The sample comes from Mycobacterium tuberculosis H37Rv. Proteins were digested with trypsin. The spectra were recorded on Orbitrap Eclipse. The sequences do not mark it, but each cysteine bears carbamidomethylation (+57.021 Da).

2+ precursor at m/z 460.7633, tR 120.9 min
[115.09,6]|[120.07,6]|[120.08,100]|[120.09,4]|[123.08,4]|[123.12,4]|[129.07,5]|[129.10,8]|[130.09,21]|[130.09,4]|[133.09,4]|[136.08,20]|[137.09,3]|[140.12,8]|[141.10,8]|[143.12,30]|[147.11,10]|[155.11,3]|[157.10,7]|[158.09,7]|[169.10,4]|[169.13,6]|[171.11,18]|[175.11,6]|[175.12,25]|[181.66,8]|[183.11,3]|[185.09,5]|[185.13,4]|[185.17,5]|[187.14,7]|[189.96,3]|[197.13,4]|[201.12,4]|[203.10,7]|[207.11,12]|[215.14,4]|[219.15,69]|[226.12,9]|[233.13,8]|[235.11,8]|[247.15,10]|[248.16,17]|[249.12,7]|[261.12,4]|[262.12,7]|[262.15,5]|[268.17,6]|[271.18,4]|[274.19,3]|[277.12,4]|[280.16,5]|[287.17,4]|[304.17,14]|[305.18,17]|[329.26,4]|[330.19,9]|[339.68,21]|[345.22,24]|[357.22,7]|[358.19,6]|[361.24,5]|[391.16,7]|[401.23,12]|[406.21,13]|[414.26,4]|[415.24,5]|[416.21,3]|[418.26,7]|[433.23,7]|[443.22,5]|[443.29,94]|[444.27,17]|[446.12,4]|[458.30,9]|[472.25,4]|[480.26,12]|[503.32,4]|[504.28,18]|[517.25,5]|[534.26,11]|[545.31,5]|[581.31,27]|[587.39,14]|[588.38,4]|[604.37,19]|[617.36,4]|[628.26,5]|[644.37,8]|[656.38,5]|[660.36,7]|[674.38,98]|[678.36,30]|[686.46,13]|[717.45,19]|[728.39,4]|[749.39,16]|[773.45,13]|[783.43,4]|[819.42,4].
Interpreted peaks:
- F immonium, 120.08
- y7, 674.38
- a2, 219.15
- y1-17, 130.09
- y5, 504.28
- y3, 305.18
- y2, 248.16
- b3, 304.17
- y8, 773.45
- y1, 147.11
- b2, 247.15
- y1-18, 129.10
- y4, 433.23
- y7-18, 656.38
- y4-18, 415.24
- y3-18, 287.17
- y6, 617.36
- y4-17, 416.21
Plausible peptides:
1) FVGLAQGTK	99%
Modified residues: none
Elemental formula: C42H69N11O12
Intensity explained: 35%
Backbone bonds with an ion: 8 of 8
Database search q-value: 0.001
Protein match: Peptidyl-prolyl cis-trans isomerase A (ppiA, P9WHW3)
Species: Mycobacterium tuberculosis
Cleavage: one end was not made by the enzyme
Residues whose order the peaks leave open: none